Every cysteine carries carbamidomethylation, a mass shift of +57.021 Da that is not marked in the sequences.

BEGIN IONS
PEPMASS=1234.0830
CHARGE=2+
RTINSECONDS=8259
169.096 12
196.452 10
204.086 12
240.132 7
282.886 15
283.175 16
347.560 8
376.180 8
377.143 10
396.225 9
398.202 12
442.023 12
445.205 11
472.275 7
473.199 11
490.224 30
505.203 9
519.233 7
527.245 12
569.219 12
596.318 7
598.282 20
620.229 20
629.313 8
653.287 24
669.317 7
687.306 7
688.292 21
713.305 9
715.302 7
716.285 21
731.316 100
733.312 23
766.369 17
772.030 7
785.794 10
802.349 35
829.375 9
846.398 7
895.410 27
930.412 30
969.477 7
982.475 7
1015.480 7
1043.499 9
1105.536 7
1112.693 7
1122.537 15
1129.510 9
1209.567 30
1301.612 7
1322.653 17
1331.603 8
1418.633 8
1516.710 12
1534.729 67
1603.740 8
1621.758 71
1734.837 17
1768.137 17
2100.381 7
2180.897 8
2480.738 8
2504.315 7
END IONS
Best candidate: IDQDNFISPDISGGIELYNGDGK, 99%
Intensity explained: 46% | Bond coverage: 11 of 22 | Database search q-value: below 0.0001 | From protein: ATPase H+ transporting V1 subunit E1b (atp6v1e1b, A0A671VX59) | Organism: Sparus aurata | Precursor neutral mass: 2466.151 Da
Peaks accounted for: 376.180 is y4, 490.224 is y5, 653.287 is y6, 766.369 is y7, 895.410 is y8, 1122.537 is y11, 1209.567 is y12, 1322.653 is y13, 1534.729 is y15, 1621.758 is y16, 1734.837 is y17, 733.312 is b6, 846.398 is b7, 473.199 is y5-NH3, 1516.710 is y15-H2O, 1603.740 is y16-H2O, 569.219 is b5-NH3, 715.302 is b6-H2O, 716.285 is b6-NH3, 829.375 is b7-NH3, 377.143 is internal-DNF, 505.203 is internal-QDNF, 527.245 is internal-PDISGG

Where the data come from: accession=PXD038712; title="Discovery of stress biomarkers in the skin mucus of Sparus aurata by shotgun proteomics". The sample was prepared from Sparus aurata. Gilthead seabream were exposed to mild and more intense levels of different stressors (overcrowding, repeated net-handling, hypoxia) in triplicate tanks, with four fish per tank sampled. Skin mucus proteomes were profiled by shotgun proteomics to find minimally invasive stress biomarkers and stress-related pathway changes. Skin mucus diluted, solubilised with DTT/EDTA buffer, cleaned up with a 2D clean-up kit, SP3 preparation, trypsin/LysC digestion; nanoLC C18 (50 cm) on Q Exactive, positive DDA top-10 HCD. The sample: material: skin mucus; treatment: repeated net-handling. The digest was prepared with trypsin. These spectra were measured on Q Exactive.